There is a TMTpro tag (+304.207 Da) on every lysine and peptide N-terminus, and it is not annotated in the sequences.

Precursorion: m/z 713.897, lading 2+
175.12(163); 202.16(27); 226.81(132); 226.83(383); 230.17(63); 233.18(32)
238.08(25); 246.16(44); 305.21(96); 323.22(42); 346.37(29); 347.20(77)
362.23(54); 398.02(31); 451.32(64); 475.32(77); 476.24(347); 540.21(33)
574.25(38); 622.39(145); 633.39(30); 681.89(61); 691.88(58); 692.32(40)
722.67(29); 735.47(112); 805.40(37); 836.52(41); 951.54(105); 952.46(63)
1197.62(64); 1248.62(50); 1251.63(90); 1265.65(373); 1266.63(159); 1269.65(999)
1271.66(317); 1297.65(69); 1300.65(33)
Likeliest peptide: GLFLTDETAR (50%); alternatively GIFLTDETAR (50%)
Leucine and isoleucine cannot be told apart here.
Precursor neutral mass: 1425.779 Da
Ions assigned for the first candidate: 476.24 y4, 175.12 y1, 622.39 b3, 735.47 b4, 951.54 b6, 305.21 cleaved tag, 475.32 b2, 347.20 y3, 952.46 y8, 362.23 b1, 246.16 y2, 836.52 b5, 692.32 y6, 574.25 y5-17, 805.40 y7

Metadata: The proteins were cleaved with trypsin. The measurements were made on Orbitrap Fusion Lumos.